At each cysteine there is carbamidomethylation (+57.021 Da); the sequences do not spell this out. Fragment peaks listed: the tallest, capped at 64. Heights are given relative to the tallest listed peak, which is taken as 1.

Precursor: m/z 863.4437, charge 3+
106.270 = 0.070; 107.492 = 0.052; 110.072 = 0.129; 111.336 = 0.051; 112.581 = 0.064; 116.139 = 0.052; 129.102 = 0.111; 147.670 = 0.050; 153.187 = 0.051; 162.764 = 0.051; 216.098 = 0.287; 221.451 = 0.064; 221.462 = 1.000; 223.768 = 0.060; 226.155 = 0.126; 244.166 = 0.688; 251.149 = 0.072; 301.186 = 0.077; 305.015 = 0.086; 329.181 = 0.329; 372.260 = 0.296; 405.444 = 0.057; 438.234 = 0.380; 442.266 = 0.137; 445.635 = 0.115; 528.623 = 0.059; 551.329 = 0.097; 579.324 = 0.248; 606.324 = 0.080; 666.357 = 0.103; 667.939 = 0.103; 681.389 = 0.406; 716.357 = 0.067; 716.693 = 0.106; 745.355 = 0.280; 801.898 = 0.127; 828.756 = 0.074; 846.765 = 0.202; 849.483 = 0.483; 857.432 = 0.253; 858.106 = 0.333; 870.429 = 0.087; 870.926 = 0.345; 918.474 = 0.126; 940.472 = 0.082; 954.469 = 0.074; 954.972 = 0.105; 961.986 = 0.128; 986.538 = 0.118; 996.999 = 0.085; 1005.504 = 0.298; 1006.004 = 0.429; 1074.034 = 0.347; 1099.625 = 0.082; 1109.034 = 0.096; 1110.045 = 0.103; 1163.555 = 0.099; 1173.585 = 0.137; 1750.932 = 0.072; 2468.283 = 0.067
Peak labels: 244.17 [y2]; 372.26 [y3]; 681.39 [y6]; 849.48 [y8]; 986.54 [y9]; 1099.63 [y10]; 918.47 [y17 2+]; 961.99 [y18 2+]; 1005.50 [y19 2+]; 1074.03 [y20 2+]; 216.10 [b3]; 329.18 [b4]; 442.27 [b5]; 579.32 [b6]; 666.36 [b7]; 745.36 [b15 2+]; 801.90 [b16 2+]; 870.43 [b17 2+]; 954.47 [b19 2+]; 1109.03 [b22 2+]; 129.10 [y1-H2O]; 226.16 [y2-H2O]; 997.00 [y19-NH3 2+]; 301.19 [a4]; 551.33 [a6]; 251.15 [internal LH]; 438.23 [internal PPDK]; 606.32 [internal PAPPDK]; 110.07 [immonium H]; 954.97 [b19 2+ 13C]; 1006.00 [y19 2+ 13C]
Likeliest peptide: SGAILHSSPESASHQLHPAPPDKPK [99%]
Theoretical neutral mass: 2587.3143 Da; Precursor mass error: -1.9 ppm; Matched intensity: 62%; Backbone bonds with an ion: 12 of 24; Protein's organism: Homo sapiens; Precursor neutral mass: 2587.309 Da

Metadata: This sample is of Homo sapiens origin. Conditions of this sample: material: kidney tissue; method: LC-MS/MS, Q Exactive HF. Enzymatic digestion was performed using trypsin. Fragmentation technique: HCD.